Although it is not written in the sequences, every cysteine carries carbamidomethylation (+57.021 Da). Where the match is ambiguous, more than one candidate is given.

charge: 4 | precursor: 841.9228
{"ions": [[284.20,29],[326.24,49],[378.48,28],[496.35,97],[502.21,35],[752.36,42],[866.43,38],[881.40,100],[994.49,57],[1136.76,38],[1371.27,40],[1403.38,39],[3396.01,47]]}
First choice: VILVAPTAGAGDLQTDWEDFLGTLEASDFANK
Conf.: 60%
Lower-ranked matches: none found
Assigned peaks: 752.36 (y7) | 881.40 (y8) | 994.49 (y9) | 326.24 (b3) | 496.35 (b5) | 284.20 (internal-LVA)

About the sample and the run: Recorded for this sample: organism: Helicobacter pylori. enzyme=trypsin.